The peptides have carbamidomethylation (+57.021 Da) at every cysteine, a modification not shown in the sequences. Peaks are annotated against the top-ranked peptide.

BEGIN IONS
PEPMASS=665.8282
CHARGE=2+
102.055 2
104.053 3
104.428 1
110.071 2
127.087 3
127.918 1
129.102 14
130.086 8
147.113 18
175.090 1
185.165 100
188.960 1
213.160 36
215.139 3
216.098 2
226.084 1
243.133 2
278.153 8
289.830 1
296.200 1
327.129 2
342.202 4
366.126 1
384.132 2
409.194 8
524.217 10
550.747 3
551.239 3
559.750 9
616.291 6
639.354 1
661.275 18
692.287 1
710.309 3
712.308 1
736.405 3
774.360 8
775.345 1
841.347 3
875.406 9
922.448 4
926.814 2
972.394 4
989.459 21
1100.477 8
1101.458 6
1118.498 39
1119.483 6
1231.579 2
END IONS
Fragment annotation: 147.11 is y1+ | 278.15 is y2+ | 409.19 is y3+ | 524.22 is y4+ | 661.28 is y5+ | 774.36 is y6+ | 875.41 is y7+ | 989.46 is y8+ | 1118.50 is y9+ | 559.75 is y9++ | 1231.58 is y10+ | 616.29 is y10++ | 213.16 is b2+ | 342.20 is b3+ | 922.45 is b8+ | 129.10 is y1-H2O+ | 130.09 is y1-NH3+ | 1100.48 is y9-H2O+ | 1101.46 is y9-NH3+ | 550.75 is y9-H2O++ | 551.24 is y9-NH3++ | 185.17 is a2+ | 215.14 is internal TL | 216.10 is internal NT | 243.13 is internal IE | 384.13 is internal HDM | 102.06 is immonium E | 104.05 is immonium M | 110.07 is immonium H
Putative IDs:
- VIENTLHDMMK (high)
PTMs: none
Theoretical neutral mass: 1329.6421 Da
Precursor mass error: -0.2 ppm
Explained intensity: 89%
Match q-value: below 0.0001
Organism: Nitrososphaera viennensis
Order taken from the database: none

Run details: Source organism: Nitrososphaera viennensis EN76. Sample conditions: strain: EN76; material: cells; treatment: copper limitation (TETA chelator); time: 13 days; extract: TRIzol protein extract. Peptides were produced with trypsin as the protease. The instrument was Q Exactive Plus. These are deconvoluted peaks, so an ion of higher charge, the precursor included, can appear at its 1+ m/z.